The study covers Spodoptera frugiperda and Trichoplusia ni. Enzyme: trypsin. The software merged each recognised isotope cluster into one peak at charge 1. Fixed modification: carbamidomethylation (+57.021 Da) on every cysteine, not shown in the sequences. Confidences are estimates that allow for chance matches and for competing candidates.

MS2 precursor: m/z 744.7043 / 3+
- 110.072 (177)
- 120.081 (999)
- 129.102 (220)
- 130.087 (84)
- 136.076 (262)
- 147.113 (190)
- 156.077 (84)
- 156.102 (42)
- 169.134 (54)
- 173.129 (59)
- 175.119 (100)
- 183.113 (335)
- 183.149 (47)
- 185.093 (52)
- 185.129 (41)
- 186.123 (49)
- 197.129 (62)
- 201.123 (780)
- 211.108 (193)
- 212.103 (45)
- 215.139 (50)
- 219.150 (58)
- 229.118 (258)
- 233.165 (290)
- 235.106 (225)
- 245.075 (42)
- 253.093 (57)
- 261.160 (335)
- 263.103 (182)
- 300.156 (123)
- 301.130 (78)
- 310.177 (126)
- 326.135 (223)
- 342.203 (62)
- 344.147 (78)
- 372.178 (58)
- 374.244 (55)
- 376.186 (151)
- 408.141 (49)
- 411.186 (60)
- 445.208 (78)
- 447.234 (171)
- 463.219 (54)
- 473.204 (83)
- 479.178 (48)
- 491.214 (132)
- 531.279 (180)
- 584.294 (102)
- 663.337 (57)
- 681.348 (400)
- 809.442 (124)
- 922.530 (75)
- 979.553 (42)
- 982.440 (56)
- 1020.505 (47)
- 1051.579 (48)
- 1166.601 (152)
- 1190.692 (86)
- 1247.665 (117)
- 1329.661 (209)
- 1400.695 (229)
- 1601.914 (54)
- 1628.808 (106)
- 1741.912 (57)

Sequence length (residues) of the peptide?
Length: 18 residues.

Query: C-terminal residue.
Lysine, K.

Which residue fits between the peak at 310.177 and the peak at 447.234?
For a gap of 137.057, the match is histidine (H), with residue mass 137.059.

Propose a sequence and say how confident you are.
EVDFLDIAYDEIKPHHYK
Probability: 0.99

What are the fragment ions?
{"Imm-H": 110.072, "Imm-F": 120.081, "y1-H2O": 129.102, "y1-NH3": 130.087, "Imm-Y": 136.076, "y1": 147.113, "internal IA": 185.129, "a2": 201.123, "b2-H2O": 211.108, "b2": 229.118, "internal FL-CO": 233.165, "internal AY": 235.106, "internal FL": 261.160, "internal DF": 263.103, "internal DIA": 300.156, "internal HY": 301.130, "y2": 310.177, "b3-H2O": 326.135, "internal LDI": 342.203, "b3": 344.147, "internal PHH": 372.178, "internal DFL": 376.186, "internal YDE": 408.141, "y3": 447.234, "a4": 463.219, "b4-H2O": 473.204, "internal AYDE": 479.178, "b4": 491.214, "y4": 584.294, "y5": 681.348, "y6": 809.442, "y7": 922.530, "y8": 1051.579, "y9": 1166.601, "y10": 1329.661, "y11": 1400.695, "y13": 1628.808}

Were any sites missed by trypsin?
Missed cleavages: none.